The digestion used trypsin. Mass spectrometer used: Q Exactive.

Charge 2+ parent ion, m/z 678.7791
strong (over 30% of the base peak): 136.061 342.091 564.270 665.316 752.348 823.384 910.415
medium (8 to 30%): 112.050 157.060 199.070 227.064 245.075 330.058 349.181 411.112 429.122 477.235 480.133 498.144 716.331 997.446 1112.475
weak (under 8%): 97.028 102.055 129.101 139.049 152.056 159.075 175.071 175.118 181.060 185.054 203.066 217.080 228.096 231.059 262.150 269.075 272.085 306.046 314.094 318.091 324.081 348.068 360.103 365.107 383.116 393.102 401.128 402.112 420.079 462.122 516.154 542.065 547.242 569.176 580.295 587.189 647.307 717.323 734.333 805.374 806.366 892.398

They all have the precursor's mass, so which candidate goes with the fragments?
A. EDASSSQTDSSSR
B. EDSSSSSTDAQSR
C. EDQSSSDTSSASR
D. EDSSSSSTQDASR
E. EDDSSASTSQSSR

Choose E, EDDSSASTSQSSR. The b and y ion matches total 5 for A, 4 for B, 4 for C, 4 for D and 13 for E.

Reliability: 99%
Peak assignments: 102.055: a1 | 157.060: internal-SS-H2O | 159.075: internal-SA | 175.071: internal-SS | 175.118: y1 | 185.054: internal-DS-H2O | 203.066: internal-DS | 217.080: a2 | 227.064: b2-H2O | 231.059: internal-DD | 245.075: b2 | 262.150: y2 | 318.091: internal-DDS | 342.091: b3-H2O | 349.181: y3 | 360.103: b3 | 429.122: b4-H2O | 477.235: y4 | 516.154: b5-H2O | 547.242: y5-NH3 | 564.270: y5 | 587.189: b6-H2O | 647.307: y6-H2O | 665.316: y6 | 734.333: y7-H2O | 752.348: y7 | 805.374: y8-H2O | 806.366: y8-NH3 | 823.384: y8 | 892.398: y9-H2O | 910.415: y9 | 997.446: y10 | 1112.475: y11